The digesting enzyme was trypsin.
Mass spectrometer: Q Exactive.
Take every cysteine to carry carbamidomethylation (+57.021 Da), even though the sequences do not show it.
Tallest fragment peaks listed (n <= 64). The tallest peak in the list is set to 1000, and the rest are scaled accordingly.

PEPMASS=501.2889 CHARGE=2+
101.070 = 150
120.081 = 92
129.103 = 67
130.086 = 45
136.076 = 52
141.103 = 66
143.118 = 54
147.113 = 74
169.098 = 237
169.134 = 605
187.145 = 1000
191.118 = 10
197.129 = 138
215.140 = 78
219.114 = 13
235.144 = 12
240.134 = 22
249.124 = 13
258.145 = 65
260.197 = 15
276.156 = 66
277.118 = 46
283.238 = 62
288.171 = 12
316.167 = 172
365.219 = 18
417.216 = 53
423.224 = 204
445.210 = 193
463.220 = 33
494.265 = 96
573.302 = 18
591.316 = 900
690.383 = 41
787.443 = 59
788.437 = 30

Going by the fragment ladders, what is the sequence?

Taking the precursor at m/z 501.2889 with its charge of 2+, we get a neutral mass of 1000.563 Da.

The y ions, taken from the C-terminus, build up from water plus a proton (19.018):
y1 147.113: +128.095 = K
y2 276.156: +129.043 = E
y3 423.224: +147.068 = F
y4 494.265: +71.041 = A
y5 591.316: +97.051 = P
y6 690.383: +99.067 = V
y7 787.443: +97.060 = P
MH+ minus the last y ion: 214.13 = a gap (could be L/I + T, in either order)

That gives [gap 214.13]PVPAFEK; these steps do not settle the rest.

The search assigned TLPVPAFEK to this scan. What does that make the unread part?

Gap 214.13 -> TL (214.132)
The peptide's calculated mass is 1000.559 Da.

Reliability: 0.99
Annotation: 147.113 y1 +K; 276.156 y2 +E; 423.224 y3 +F; 494.265 y4 +A; 591.316 y5 +P; 690.383 y6 +V; 787.443 y7 +P; 215.140 b2 +TL; 129.103 y1-H2O; 130.086 y1-NH3; 258.145 y2-H2O; 573.302 y5-H2O; 197.129 b2-H2O; 187.145 a2; 141.103 PA-CO internal; 169.098 PA internal; 191.118 AF-CO internal; 219.114 AF internal; 249.124 FE-CO internal; 277.118 FE internal; 316.167 PAF internal; 365.219 PVPA internal; 445.210 PAFE internal; 120.081 F immonium